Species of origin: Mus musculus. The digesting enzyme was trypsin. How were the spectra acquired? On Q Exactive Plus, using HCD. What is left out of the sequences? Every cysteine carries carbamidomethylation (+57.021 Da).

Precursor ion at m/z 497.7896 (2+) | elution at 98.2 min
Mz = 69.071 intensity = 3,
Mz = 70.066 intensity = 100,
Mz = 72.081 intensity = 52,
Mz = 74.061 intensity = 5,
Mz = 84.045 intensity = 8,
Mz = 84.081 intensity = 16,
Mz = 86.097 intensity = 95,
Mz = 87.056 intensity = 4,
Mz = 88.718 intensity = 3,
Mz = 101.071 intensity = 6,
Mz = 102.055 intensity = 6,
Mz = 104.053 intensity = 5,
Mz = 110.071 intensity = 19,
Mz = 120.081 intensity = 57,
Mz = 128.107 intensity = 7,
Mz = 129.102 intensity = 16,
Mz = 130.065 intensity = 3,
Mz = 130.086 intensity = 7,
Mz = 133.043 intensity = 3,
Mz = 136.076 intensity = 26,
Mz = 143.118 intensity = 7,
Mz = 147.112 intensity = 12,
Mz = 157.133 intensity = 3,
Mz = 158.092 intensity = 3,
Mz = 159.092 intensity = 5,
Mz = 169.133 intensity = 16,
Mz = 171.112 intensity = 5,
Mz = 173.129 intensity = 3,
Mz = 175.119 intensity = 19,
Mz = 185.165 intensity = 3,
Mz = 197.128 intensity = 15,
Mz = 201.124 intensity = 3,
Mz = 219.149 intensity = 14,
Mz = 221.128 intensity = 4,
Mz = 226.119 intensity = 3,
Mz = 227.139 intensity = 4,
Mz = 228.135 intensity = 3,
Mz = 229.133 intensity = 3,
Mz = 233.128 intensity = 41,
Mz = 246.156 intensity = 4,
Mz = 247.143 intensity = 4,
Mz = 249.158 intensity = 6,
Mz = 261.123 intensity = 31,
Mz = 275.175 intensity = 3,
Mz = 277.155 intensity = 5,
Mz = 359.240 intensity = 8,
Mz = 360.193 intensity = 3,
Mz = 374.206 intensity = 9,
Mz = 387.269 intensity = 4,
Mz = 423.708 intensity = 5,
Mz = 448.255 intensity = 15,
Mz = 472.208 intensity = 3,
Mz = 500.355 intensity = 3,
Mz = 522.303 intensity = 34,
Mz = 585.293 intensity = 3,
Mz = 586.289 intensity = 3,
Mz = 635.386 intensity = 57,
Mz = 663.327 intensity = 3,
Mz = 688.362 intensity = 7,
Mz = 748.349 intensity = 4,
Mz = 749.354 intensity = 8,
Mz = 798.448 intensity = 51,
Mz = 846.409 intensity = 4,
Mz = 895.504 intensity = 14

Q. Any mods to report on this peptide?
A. No, none to report.

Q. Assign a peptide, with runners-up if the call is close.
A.
- VPYLYIAR, probability 0.99

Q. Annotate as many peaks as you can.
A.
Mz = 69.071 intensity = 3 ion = unassigned,
Mz = 70.066 intensity = 100 ion = P immonium,
Mz = 72.081 intensity = 52 ion = V immonium,
Mz = 74.061 intensity = 5 ion = unassigned,
Mz = 84.045 intensity = 8 ion = unassigned,
Mz = 84.081 intensity = 16 ion = unassigned,
Mz = 86.097 intensity = 95 ion = L/I immonium,
Mz = 87.056 intensity = 4 ion = unassigned,
Mz = 88.718 intensity = 3 ion = unassigned,
Mz = 101.071 intensity = 6 ion = unassigned,
Mz = 102.055 intensity = 6 ion = unassigned,
Mz = 104.053 intensity = 5 ion = unassigned,
Mz = 110.071 intensity = 19 ion = unassigned,
Mz = 120.081 intensity = 57 ion = unassigned,
Mz = 128.107 intensity = 7 ion = unassigned,
Mz = 129.102 intensity = 16 ion = unassigned,
Mz = 130.065 intensity = 3 ion = unassigned,
Mz = 130.086 intensity = 7 ion = unassigned,
Mz = 133.043 intensity = 3 ion = unassigned,
Mz = 136.076 intensity = 26 ion = Y immonium,
Mz = 143.118 intensity = 7 ion = unassigned,
Mz = 147.112 intensity = 12 ion = unassigned,
Mz = 157.133 intensity = 3 ion = unassigned,
Mz = 158.092 intensity = 3 ion = y1-NH3,
Mz = 159.092 intensity = 5 ion = unassigned,
Mz = 169.133 intensity = 16 ion = a2,
Mz = 171.112 intensity = 5 ion = unassigned,
Mz = 173.129 intensity = 3 ion = unassigned,
Mz = 175.119 intensity = 19 ion = y1,
Mz = 185.165 intensity = 3 ion = unassigned,
Mz = 197.128 intensity = 15 ion = b2,
Mz = 201.124 intensity = 3 ion = unassigned,
Mz = 219.149 intensity = 14 ion = unassigned,
Mz = 221.128 intensity = 4 ion = unassigned,
Mz = 226.119 intensity = 3 ion = unassigned,
Mz = 227.139 intensity = 4 ion = unassigned,
Mz = 228.135 intensity = 3 ion = unassigned,
Mz = 229.133 intensity = 3 ion = unassigned,
Mz = 233.128 intensity = 41 ion = int. PY-CO,
Mz = 246.156 intensity = 4 ion = y2,
Mz = 247.143 intensity = 4 ion = unassigned,
Mz = 249.158 intensity = 6 ion = int. YL-CO,
Mz = 261.123 intensity = 31 ion = int. PY,
Mz = 275.175 intensity = 3 ion = unassigned,
Mz = 277.155 intensity = 5 ion = int. YL,
Mz = 359.240 intensity = 8 ion = y3,
Mz = 360.193 intensity = 3 ion = b3,
Mz = 374.206 intensity = 9 ion = int. PYL,
Mz = 387.269 intensity = 4 ion = unassigned,
Mz = 423.708 intensity = 5 ion = unassigned,
Mz = 448.255 intensity = 15 ion = y7++,
Mz = 472.208 intensity = 3 ion = unassigned,
Mz = 500.355 intensity = 3 ion = unassigned,
Mz = 522.303 intensity = 34 ion = y4,
Mz = 585.293 intensity = 3 ion = unassigned,
Mz = 586.289 intensity = 3 ion = unassigned,
Mz = 635.386 intensity = 57 ion = y5,
Mz = 663.327 intensity = 3 ion = unassigned,
Mz = 688.362 intensity = 7 ion = unassigned,
Mz = 748.349 intensity = 4 ion = unassigned,
Mz = 749.354 intensity = 8 ion = unassigned,
Mz = 798.448 intensity = 51 ion = y6,
Mz = 846.409 intensity = 4 ion = unassigned,
Mz = 895.504 intensity = 14 ion = y7

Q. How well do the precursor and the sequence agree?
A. The computed m/z is 497.7897; the error is therefore -0.1 ppm.

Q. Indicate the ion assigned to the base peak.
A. m/z 70.066 is assigned as P immonium, that is, the immonium ion of proline.

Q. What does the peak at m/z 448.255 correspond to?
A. The annotation at m/z 448.255 is y7++, which stands for the last 7 residues (PYLYIAR), charge 2+.

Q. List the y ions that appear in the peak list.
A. y1, y2, y3, y4, y5, y6 and y7.